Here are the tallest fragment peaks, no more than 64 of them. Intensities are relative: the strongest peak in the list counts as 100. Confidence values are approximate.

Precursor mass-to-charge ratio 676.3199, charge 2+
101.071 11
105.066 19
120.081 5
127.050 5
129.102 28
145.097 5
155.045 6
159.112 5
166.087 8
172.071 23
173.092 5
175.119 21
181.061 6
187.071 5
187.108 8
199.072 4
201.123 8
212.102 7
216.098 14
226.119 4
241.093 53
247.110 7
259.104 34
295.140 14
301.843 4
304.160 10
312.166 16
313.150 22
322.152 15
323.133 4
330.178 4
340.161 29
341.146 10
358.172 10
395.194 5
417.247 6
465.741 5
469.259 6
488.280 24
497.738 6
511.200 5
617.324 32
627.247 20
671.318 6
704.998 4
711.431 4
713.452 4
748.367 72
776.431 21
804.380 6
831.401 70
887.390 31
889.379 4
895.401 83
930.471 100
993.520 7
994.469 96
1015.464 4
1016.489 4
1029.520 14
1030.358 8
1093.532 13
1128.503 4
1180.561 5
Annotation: 155.045: b2-NH3; 159.112: internal SV-CO; 172.071: b2; 175.119: y1; 187.108: internal SV; 241.093: b3-H2O; 247.110: internal VM[Oxidation]; 259.104: b3; 304.160: y2; 330.178: a4; 340.161: b4-H2O; 341.146: b4-NH3; 358.172: b4; 417.247: y3; 465.741: y8-CH4SO(2+); 488.280: y4; 497.738: y8(2+); 617.324: y5; 671.318: b7-CH4SO; 748.367: y6; 831.401: y7-CH4SO; 895.401: y7; 930.471: y8-CH4SO; 994.469: y8; 1093.532: y9; 1180.561: y10
Top candidate: GNSVVM[Oxidation]MEALER
Estimated probability: 99%
Modified residues: oxidation on M6
Chemical formula: C54H94N16O20S2
Precursor mass error: -1.4 ppm
Intensity explained: 67%
Backbone bonds with an ion: 10 of 11
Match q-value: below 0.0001
Protein's organism: Sordaria macrospora
Order not shown by the fragments: G1-N2

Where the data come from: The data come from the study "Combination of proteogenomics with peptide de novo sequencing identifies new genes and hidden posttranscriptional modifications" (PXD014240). Sampled organism(s): Sordaria macrospora. Sample details: strain: R19027 (wild type); genotype: wild type; genome: PRJNA391581; material: mycelium; time: 7 days; medium: BMM liquid medium; method: trypsin digestion, pH 8. enzyme=trypsin.